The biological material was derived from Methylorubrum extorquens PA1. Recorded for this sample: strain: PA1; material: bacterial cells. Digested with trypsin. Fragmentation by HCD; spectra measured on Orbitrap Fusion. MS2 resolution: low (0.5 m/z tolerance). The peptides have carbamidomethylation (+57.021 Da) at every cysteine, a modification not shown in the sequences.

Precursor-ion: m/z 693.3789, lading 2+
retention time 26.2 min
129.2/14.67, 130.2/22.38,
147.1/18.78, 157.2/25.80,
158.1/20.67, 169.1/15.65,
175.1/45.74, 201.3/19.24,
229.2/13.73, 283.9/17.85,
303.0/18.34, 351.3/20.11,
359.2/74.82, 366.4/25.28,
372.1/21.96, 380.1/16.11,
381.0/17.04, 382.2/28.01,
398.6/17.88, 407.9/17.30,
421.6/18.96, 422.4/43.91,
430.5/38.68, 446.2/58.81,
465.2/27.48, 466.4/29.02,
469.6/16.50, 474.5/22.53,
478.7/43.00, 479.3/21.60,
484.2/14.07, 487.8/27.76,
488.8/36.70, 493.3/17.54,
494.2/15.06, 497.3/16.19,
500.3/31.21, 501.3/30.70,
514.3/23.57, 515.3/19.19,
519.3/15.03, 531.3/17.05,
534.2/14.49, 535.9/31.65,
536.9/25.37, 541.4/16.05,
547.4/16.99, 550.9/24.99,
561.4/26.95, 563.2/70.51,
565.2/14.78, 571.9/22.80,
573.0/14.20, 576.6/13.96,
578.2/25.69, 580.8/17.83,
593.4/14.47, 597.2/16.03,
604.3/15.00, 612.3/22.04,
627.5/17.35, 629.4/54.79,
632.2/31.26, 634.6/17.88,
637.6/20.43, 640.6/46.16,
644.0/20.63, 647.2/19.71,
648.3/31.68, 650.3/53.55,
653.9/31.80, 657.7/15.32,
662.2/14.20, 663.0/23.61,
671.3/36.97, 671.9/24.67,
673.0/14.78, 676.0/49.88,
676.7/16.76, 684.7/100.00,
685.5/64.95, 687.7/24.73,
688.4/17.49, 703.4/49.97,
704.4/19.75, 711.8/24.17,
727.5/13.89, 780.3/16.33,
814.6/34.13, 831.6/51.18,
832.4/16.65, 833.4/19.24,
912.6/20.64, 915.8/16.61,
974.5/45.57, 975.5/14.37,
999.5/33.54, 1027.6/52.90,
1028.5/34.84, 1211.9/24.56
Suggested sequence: RTVAAVQGEDALR (prob. 0.85); LAQGRAVDTDALR (prob. 0.05)
Modifications: none
Theoretical neutral mass: 1384.7423 Da
Error: +0.7 ppm
Bond coverage: 3 of 12
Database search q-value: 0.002
Protein: NADH-quinone oxidoreductase subunit C (nuoC, A9W1N1)
Position in protein: 13-25
Taxon: Methylorubrum extorquens
Residues the ladder does not order: R1-E9, A11-L12
Fragment annotation, taking the likeliest candidate: 129.2 is a1, 175.1 is y1, 359.2 is y3, 474.5 is y4, 684.7 is precursor-18^2+, 912.6 is b9, 1027.6 is b10, 1028.5 is b10 iso1